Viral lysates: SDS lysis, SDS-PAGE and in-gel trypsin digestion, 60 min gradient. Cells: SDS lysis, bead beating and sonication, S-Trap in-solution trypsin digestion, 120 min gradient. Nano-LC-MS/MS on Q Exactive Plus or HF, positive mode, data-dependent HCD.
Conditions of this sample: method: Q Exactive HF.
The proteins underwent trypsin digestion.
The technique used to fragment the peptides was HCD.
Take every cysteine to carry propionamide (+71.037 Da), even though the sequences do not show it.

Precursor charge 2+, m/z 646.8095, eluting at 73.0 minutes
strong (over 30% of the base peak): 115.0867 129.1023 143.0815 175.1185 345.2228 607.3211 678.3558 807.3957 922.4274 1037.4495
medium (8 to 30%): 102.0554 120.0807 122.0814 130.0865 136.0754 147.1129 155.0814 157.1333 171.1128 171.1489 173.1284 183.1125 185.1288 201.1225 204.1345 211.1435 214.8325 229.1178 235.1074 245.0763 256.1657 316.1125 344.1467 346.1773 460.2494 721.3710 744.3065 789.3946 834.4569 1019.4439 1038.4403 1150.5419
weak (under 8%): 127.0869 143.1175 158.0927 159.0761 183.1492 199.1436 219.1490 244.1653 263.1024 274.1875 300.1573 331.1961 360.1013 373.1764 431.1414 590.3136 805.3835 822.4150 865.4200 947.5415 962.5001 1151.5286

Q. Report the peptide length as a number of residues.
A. Residues: 12.

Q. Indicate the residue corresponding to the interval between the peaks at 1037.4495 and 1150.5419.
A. gap=113.0924; residue=leucine or isoleucine (L/I); residue mass=113.0841

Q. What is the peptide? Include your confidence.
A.
1. AALDDEAFDAVR (99%)

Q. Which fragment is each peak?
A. 102.0554: immonium E, 115.0867: a2, 120.0807: immonium F, 143.0815: b2, 143.1175: internal AV-CO, 157.1333: internal AL-CO, 158.0927: y1-NH3, 171.1128: internal AV, 175.1185: y1, 185.1288: internal AL, 201.1225: internal LD-CO, 229.1178: internal LD, 235.1074: internal FD-CO, 245.0763: internal DE, 256.1657: b3, 263.1024: internal FD, 274.1875: y2, 300.1573: internal ALD, 316.1125: internal DEA, 344.1467: internal LDD, 345.2228: y3, 360.1013: internal DDE, 431.1414: internal DDEA, 460.2494: y4, 607.3211: y5, 678.3558: y6, 789.3946: y7-H2O, 807.3957: y7, 922.4274: y8, 1019.4439: b10, 1037.4495: y9, 1150.5419: y10